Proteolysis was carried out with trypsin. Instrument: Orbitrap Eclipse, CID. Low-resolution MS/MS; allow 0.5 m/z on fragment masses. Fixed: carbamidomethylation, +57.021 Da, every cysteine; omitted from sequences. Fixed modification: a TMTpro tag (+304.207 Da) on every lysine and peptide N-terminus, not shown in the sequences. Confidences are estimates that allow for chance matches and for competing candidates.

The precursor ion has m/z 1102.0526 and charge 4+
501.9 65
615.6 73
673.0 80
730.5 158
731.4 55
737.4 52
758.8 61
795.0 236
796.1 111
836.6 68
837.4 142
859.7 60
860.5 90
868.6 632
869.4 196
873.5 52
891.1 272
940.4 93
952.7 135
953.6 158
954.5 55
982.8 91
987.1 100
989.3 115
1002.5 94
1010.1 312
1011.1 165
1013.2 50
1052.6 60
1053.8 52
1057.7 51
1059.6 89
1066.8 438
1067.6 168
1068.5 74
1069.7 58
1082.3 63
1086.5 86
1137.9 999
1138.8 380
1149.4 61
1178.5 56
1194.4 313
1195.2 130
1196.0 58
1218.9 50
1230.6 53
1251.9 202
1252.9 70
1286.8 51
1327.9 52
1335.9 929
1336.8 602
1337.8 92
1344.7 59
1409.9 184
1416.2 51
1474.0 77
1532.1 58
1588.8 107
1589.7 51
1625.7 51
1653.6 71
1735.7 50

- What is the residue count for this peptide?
  Residues: 31.

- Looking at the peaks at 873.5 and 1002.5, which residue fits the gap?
  Gap 129.0: glutamate (E), residue mass 129.0.

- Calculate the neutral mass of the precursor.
  Neutral mass = 4 × (m/z − 1.00728) = 4404.181 Da.

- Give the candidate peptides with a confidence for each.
  SHCIAEVENDEM[Oxidation]PADLPSLAADFVESKDVCK
ID confidence: secure, 99%

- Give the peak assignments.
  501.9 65 b6^2+
615.6 73 unknown
673.0 80 unknown
730.5 158 b10^2+
731.4 55 unknown
737.4 52 y7^2+
758.8 61 unknown
795.0 236 b11^2+
796.1 111 unknown
836.6 68 unknown
837.4 142 unknown
859.7 60 unknown
860.5 90 y9^2+
868.6 632 b12^2+
869.4 196 unknown
873.5 52 b5
891.1 272 y19^3+
940.4 93 unknown
952.7 135 b14^2+
953.6 158 y11^2+
954.5 55 unknown
982.8 91 y21^3+
987.1 100 unknown
989.3 115 y12^2+
1002.5 94 b6
1010.1 312 b15^2+
1011.1 165 unknown
1013.2 50 unknown
1052.6 60 unknown
1053.8 52 unknown
1057.7 51 unknown
1059.6 89 y23^3+
1066.8 438 b16^2+
1067.6 168 unknown
1068.5 74 unknown
1069.7 58 unknown
1082.3 63 unknown
1086.5 86 unknown
1137.9 999 y15^2+
1138.8 380 unknown
1149.4 61 unknown
1178.5 56 y26^3+
1194.4 313 y16^2+
1195.2 130 unknown
1196.0 58 unknown
1218.9 50 unknown
1230.6 53 b8
1251.9 202 y17^2+
1252.9 70 unknown
1286.8 51 unknown
1327.9 52 unknown
1335.9 929 y19^2+
1336.8 602 unknown
1337.8 92 unknown
1344.7 59 unknown
1409.9 184 unknown
1416.2 51 unknown
1474.0 77 unknown
1532.1 58 unknown
1588.8 107 unknown
1589.7 51 unknown
1625.7 51 unknown
1653.6 71 unknown
1735.7 50 b12